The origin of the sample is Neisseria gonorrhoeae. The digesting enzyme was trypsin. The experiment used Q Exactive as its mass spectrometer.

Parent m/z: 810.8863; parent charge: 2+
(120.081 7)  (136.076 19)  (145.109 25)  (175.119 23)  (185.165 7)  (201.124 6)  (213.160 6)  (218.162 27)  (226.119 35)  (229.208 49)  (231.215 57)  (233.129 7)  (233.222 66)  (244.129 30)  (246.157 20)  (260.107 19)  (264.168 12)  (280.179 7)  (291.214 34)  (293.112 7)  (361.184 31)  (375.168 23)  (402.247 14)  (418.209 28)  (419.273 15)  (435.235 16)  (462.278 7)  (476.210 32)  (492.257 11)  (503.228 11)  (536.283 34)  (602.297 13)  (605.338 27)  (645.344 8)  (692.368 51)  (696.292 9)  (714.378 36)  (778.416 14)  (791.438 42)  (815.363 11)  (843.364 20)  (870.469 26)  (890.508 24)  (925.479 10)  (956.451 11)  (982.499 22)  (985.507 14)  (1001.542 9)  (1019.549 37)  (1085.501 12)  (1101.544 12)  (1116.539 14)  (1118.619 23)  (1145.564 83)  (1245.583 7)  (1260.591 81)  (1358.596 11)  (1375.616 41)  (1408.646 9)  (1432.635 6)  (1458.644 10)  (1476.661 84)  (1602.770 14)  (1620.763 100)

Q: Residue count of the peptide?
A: Its length is 12 residues.

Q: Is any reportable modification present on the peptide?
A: Yes, namely an iTRAQ 4-plex tag on the N-terminus and deamidation on N2.

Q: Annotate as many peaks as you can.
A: 175.12: y1 +R, 435.24: y3 +PY, 536.28: y4 +T, 778.42: y6 +LE, 925.48: y7 +F, 982.50: y8 +G, 1145.56: y9 +Y, 1260.59: y10 +D, 1375.62: y11 +N[+0.9840], 246.16: b1 +[+144.1021]-T, 361.18: b2 +N[+0.9840], 476.21: b3 +D, 696.29: b5 +YG, 843.36: b6 +F, 956.45: b7 +L, 1085.50: b8 +E, 418.21: y3-NH3, 1358.60: y11-NH3, 218.16: a1, 1620.76: prec, 120.08: imm. F, 136.08: imm. Y, 145.11: whole tag

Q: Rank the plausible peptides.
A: [+144.1021]-TN[+0.9840]DYGFLETPYR (0.99)

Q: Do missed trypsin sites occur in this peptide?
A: Count: 0.

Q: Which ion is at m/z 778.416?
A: It is y6 at m/z 778.416: the last 6 residues (LETPYR), charge 1+.